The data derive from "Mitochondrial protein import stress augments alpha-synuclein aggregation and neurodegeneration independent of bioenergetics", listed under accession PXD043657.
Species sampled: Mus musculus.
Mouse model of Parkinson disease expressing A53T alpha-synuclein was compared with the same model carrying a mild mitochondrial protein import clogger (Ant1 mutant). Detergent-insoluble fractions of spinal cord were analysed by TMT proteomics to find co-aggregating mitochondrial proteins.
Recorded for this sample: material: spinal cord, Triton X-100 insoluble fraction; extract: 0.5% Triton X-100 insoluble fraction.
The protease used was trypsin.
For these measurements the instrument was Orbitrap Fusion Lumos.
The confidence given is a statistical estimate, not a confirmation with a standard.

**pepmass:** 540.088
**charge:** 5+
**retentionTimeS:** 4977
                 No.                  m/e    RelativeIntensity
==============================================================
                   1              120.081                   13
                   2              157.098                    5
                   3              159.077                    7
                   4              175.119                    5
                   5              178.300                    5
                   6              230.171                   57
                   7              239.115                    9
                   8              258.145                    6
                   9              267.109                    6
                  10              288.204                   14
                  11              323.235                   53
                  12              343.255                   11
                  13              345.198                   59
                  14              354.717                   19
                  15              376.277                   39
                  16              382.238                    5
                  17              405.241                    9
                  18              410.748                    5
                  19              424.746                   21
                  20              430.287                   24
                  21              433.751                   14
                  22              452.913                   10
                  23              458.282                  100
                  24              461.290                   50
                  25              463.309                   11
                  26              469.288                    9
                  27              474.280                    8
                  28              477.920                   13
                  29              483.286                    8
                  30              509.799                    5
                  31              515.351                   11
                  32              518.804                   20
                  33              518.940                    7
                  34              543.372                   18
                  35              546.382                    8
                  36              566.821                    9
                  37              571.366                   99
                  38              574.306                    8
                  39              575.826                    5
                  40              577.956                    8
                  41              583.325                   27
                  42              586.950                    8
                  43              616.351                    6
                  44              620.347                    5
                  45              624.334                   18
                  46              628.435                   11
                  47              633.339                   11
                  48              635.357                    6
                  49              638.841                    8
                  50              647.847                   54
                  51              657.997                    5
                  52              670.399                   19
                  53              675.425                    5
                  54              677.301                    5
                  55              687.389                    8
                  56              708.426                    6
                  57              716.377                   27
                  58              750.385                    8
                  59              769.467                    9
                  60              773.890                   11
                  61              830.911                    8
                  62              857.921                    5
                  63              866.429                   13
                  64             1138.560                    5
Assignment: [TMT6plex]-DLIHTGVANDHEEDFELRK[TMT6plex], probability 0.99
Molecular formula: C112[13C]8H188N30[15N]2O38; Theoretical neutral mass: 2695.3971 Da; Explained intensity: 83%; Cleavages seen: 16 of 18; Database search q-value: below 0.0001; Protein's organism: Mus musculus; Measured neutral mass: 2695.404 Da
Annotation:
ion	m/z
b2	458.282
b3	571.366
b1	345.198
tag ion	230.171
y8^2	647.847
y3^2	323.235
y5^2	461.290
y1	376.277
y7^2	583.325
y9^2	716.377
a2	430.287
b6-18^2	424.746
b8^2	518.804
b4^2	354.717
b10-18^2	624.334
a3	543.372
b6^2	433.751
y12^2	866.429
y9^3	477.920
imm. F	120.081
y3-17	628.435
y10^2	773.890
b10^2	633.339
y2-17	515.351
internal HT	239.115
b9-18^2	566.821
b5^2	405.241
y8-18^2	638.841
y12^3	577.956
b7-18^2	474.280
b13^2	830.911
b7^2	483.286
internal TG	159.077
internal TGV	258.145
b4	708.426
internal HE	267.109
internal GV	157.098
b8-18^2	509.799
b9^2	575.826
y12-17^2	857.921